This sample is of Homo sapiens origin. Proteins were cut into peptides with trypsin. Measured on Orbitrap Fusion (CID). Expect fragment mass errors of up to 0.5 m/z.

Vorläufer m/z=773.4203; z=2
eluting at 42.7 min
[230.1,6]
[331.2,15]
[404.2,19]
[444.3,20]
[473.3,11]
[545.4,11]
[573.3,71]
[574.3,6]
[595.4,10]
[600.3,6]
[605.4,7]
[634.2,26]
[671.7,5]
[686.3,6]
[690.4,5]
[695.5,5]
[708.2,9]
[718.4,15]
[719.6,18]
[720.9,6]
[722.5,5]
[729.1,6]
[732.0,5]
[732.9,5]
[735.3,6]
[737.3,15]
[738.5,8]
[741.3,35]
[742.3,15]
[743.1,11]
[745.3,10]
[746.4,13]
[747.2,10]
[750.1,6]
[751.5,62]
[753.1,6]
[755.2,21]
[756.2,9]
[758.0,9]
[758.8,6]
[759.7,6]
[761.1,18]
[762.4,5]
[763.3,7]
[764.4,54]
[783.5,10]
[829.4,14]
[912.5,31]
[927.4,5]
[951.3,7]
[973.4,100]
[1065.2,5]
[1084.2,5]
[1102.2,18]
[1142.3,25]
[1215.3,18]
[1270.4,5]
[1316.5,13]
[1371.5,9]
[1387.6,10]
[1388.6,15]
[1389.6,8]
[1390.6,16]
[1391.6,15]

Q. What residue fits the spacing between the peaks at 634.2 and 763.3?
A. With a residue mass of 129.0, glutamate (E) matches the gap of 129.1.

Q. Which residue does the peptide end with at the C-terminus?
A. R = arginine.

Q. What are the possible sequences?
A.
  [+229.1629]-TLEPLETEGATR | 99%

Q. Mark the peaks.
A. 973.4 -> y9 | 573.3 -> b3 | 764.4 -> p-18^2 | 912.5 -> b6 | 634.2 -> y6 | 444.3 -> b2 | 404.2 -> y4 | 1215.3 -> y11 | 331.2 -> b1 | 545.4 -> a3 | 745.3 -> y7-18 | 783.5 -> b5 | 1371.5 -> b11 | 763.3 -> y7 | 574.3 -> b3 M+1